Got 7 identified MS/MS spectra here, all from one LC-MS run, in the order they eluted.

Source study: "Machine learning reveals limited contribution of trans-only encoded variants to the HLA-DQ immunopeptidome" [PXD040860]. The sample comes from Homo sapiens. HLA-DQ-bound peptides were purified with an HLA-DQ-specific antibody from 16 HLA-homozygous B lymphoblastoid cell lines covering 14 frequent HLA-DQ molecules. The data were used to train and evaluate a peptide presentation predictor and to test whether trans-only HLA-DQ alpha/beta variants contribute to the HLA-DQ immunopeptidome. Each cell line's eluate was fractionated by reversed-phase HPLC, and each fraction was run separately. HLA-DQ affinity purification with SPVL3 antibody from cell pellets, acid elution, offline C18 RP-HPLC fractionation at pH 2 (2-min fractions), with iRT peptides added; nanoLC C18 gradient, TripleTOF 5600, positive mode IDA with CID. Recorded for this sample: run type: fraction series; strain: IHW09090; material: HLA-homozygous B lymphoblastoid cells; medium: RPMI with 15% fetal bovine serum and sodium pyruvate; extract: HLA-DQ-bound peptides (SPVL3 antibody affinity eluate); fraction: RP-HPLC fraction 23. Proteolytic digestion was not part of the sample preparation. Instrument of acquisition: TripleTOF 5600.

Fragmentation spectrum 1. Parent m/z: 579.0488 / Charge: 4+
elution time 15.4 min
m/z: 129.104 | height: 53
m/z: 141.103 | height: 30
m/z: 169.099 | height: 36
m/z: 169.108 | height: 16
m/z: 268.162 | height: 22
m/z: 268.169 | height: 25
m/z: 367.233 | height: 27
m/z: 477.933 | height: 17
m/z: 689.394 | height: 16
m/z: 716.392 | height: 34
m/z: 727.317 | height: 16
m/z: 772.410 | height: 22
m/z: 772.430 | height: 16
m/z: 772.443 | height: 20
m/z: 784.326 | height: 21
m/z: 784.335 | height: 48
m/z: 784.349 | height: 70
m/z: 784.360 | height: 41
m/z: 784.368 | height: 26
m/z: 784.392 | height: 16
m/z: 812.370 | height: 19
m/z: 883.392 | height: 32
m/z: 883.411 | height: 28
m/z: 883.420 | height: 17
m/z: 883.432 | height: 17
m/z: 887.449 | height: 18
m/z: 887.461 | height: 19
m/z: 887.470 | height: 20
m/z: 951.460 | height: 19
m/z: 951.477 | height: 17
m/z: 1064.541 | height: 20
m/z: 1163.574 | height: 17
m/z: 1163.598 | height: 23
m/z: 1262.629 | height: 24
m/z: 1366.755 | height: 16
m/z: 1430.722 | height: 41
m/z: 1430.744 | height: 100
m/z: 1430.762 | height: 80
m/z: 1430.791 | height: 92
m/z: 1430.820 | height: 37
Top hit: APKGDEEGVPAVVIDM(+15.99)SGLREK (0.90)
Mods: oxidation on M16
Bonds covered: 8 of 21
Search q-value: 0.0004
Organism: Homo sapiens
Identified fragments:
* 129.104 = y1-H2O
* 141.103 = a2
* 169.099 = b2
* 367.233 = int VPAV
* 689.394 = y6
* 727.317 = b7
* 772.430 = y7-CH4SO
* 784.349 = b8
* 883.420 = b9
* 887.461 = y8-CH4SO
* 951.460 = y8
* 1064.541 = y9
* 1163.598 = y10
* 1430.762 = y13

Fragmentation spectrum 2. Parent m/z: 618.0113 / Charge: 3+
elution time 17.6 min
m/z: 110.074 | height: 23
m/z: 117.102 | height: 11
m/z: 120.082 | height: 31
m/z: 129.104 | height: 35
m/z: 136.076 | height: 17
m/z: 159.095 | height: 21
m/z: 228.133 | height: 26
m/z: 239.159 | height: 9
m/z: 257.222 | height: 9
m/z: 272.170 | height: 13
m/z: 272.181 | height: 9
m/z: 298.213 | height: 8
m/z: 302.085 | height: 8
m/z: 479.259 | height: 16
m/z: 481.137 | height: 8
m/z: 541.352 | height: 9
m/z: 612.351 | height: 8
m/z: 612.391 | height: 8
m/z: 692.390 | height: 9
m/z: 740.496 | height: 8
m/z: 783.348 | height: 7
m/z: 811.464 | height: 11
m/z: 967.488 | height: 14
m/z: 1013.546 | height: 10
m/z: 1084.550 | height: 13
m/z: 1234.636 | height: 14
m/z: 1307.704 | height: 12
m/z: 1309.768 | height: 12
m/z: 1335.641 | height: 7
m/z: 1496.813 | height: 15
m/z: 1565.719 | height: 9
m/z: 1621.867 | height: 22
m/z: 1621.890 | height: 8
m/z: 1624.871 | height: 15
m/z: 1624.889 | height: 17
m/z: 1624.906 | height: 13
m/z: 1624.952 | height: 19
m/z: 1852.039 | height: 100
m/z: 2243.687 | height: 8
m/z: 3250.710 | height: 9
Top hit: VQKWLLAAGAQKCHSVI (0.90)
Mods: none
Bonds covered: 4 of 16
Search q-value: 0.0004
Organism: Homo sapiens
Identified fragments:
* 110.074 = imm. H
* 228.133 = b2
* 1084.550 = y11
* 1496.813 = y14
* 1621.867 = b15
* 1624.906 = y15
* 1852.039 = precursor

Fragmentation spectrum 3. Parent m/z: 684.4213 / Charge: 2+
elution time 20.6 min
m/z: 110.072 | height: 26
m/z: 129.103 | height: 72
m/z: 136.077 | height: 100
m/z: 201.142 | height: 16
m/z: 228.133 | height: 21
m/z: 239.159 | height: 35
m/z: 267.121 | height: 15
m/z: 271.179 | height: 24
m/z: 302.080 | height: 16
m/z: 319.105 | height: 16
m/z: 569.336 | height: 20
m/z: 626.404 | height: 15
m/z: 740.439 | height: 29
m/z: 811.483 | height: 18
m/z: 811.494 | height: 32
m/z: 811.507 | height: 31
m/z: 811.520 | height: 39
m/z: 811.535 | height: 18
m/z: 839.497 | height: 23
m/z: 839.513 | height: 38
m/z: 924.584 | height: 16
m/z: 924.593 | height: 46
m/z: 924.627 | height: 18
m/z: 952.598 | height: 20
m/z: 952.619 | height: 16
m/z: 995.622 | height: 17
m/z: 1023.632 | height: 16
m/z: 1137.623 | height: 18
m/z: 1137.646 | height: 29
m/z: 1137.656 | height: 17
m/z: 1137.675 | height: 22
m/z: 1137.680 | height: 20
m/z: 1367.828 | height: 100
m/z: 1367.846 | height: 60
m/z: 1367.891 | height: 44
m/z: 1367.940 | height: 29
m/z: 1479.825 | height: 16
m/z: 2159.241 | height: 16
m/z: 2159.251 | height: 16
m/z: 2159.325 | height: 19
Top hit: RKEVLGGVIAGGLV (0.90)
Mods: none
Bonds covered: 6 of 13
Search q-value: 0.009
Organism: Homo sapiens
Identified fragments:
* 569.336 = b12 2+
* 626.404 = b5
* 740.439 = b7
* 811.520 = a8
* 839.513 = b8
* 952.598 = b9
* 1023.632 = b10
* 1137.675 = b12
* 1367.846 = precursor

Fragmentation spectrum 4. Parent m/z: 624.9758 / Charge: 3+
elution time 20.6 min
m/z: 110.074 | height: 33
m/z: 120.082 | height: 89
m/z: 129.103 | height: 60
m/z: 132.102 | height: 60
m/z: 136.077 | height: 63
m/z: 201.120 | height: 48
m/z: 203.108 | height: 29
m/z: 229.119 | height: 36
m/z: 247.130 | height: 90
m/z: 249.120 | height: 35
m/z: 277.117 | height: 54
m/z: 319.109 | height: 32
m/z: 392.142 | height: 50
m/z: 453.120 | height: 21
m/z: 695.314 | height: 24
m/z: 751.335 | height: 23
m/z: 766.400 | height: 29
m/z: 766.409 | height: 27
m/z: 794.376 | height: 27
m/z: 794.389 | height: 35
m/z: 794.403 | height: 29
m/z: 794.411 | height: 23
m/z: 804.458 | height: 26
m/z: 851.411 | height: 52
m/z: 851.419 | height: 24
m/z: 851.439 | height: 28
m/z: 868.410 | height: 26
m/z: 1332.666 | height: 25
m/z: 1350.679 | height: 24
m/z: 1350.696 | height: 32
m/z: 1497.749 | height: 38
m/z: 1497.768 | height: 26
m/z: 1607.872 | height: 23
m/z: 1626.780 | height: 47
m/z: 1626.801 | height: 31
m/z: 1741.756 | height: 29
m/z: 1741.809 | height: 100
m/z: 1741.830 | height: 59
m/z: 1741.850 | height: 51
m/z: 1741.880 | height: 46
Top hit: ERVYM(+15.99)VGKANSVFEDL (0.90)
Mods: oxidation on M5
Bonds covered: 7 of 15
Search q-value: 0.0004
Organism: Homo sapiens
Identified fragments:
* 120.082 = imm. F
* 132.102 = y1
* 136.077 = imm. Y
* 229.119 = y2-H2O
* 247.130 = y2
* 695.314 = b5
* 794.389 = b6
* 851.411 = b7
* 1332.666 = b12-H2O
* 1350.679 = b12
* 1497.749 = b13
* 1626.801 = b14
* 1741.830 = b15

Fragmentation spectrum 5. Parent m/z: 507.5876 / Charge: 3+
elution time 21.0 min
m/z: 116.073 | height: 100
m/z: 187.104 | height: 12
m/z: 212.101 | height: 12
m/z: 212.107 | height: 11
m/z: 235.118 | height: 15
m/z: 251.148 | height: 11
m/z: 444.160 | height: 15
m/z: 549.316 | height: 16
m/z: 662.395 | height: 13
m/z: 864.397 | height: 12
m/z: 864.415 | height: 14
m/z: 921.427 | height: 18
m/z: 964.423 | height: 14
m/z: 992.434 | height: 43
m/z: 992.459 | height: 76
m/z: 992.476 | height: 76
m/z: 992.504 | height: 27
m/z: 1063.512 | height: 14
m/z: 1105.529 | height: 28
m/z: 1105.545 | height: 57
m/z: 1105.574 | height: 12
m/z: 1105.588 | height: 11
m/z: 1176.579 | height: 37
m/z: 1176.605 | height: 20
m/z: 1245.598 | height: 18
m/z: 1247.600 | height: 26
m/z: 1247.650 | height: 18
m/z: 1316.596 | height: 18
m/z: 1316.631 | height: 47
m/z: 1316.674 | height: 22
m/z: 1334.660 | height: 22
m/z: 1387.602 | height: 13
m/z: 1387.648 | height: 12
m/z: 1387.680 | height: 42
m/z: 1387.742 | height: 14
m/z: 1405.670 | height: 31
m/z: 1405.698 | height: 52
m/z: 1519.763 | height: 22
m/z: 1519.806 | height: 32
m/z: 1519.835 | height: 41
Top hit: AASSVETFGAAWRAP (0.90)
Mods: none
Bonds covered: 5 of 14
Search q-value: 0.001
Organism: Homo sapiens
Identified fragments:
* 116.073 = y1
* 187.104 = y2
* 212.101 = b3-H2O
* 921.427 = b10
* 992.476 = b11
* 1105.545 = y10
* 1316.631 = b13-H2O
* 1334.660 = b13
* 1387.680 = b14-H2O
* 1405.698 = b14

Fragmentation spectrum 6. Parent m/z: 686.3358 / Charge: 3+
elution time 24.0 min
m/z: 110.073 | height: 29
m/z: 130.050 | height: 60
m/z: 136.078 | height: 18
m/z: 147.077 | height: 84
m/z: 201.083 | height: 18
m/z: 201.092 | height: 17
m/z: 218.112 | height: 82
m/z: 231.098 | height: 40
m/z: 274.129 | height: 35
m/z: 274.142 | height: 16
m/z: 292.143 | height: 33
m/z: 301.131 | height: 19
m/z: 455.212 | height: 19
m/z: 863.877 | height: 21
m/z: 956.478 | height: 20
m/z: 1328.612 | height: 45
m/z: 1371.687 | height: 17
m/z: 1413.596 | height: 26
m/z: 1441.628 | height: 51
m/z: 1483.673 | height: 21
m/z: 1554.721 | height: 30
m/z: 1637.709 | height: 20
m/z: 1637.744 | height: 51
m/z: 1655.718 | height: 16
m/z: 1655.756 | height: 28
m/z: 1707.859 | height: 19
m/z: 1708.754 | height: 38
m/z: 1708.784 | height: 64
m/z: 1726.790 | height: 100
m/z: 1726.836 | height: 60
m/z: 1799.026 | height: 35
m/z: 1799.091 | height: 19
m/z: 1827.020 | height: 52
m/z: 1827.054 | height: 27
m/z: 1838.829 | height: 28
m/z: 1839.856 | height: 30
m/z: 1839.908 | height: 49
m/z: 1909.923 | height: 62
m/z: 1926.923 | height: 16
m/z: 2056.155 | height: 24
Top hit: GPHYYTWGDHGGIITAIAQ (0.90)
Mods: none
Bonds covered: 8 of 18
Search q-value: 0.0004
Organism: Homo sapiens
Identified fragments:
* 110.073 = imm. H
* 130.050 = y1-NH3
* 136.078 = imm. Y
* 147.077 = y1
* 201.083 = y2-NH3
* 218.112 = y2
* 274.129 = b3-H2O
* 292.143 = b3
* 301.131 = int HY
* 455.212 = b4
* 1441.628 = b13
* 1554.721 = b14
* 1637.744 = b15-H2O
* 1655.756 = b15
* 1708.784 = b16-H2O
* 1726.790 = b16
* 1839.856 = b17

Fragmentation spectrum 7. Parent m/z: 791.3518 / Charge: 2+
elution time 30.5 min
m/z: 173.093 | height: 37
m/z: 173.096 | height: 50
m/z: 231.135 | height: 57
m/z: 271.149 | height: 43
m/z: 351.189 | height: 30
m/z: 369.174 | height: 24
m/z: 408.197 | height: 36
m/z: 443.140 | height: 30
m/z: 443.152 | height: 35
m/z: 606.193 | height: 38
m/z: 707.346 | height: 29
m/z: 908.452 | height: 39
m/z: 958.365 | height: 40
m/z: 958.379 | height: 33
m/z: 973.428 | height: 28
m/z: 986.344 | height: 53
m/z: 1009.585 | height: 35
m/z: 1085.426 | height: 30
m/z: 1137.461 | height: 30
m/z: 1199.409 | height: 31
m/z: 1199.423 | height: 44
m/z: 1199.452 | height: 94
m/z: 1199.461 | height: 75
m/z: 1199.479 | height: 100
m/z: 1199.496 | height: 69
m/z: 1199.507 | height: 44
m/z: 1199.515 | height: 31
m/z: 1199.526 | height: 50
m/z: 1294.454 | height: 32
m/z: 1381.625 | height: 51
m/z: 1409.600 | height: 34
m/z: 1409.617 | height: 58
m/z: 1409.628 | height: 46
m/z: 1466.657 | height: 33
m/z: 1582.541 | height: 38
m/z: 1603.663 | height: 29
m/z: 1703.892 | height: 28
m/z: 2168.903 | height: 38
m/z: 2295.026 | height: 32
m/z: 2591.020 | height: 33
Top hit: (-17.03)-QSEDYWGHVNPIGP (0.90)
Mods: cyclisation to pyroglutamate on the N-terminus
Bonds covered: 6 of 13
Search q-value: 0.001
Organism: Homo sapiens
Identified fragments:
* 173.093 = y2
* 443.140 = b4
* 606.193 = b5
* 1085.426 = b9
* 1199.479 = b10
* 1381.625 = a12
* 1409.617 = b12
* 1466.657 = b13